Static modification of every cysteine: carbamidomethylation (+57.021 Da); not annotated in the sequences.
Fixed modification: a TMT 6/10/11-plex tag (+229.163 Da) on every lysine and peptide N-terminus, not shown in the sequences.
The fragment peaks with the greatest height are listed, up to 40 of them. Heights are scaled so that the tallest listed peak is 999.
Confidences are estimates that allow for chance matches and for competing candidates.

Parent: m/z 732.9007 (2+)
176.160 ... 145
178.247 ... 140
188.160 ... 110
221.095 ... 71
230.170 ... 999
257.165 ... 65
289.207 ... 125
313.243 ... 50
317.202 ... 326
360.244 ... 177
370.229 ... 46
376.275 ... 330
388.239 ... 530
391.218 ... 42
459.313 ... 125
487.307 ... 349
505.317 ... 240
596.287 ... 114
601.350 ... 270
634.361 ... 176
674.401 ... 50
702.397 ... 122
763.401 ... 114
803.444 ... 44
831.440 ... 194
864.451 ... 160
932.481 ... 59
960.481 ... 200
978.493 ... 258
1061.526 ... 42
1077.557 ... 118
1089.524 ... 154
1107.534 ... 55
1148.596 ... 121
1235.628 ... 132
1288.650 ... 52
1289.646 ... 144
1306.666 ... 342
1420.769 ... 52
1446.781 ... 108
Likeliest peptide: SAVNTEEEK [0.99]
PTMs: only the fixed ones; Calculated mass: 1463.7873 Da; Precursor mass error: -0.3 ppm; Share of listed intensity explained: 77%; Bonds covered: 8 of 8; Precursor neutral mass: 1463.787 Da; Residues the ladder does not order: none
Annotated peaks:
376.275 y1
505.317 y2
634.361 y3
763.401 y4
864.451 y5
978.493 y6
1077.557 y7
1148.596 y8
317.202 b1
388.239 b2
487.307 b3
601.350 b4
702.397 b5
831.440 b6
960.481 b7
1089.524 b8
370.229 b2-H2O
289.207 a1
360.244 a2
459.313 a3
674.401 a5
803.444 a6
932.481 a7
1061.526 a8
230.170 cleaved tag

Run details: This sample is of Homo sapiens origin. Sample conditions: material: secretome (cell culture supernatant). The peptides come from proteins digested with trypsin. For these measurements the instrument was Q Exactive.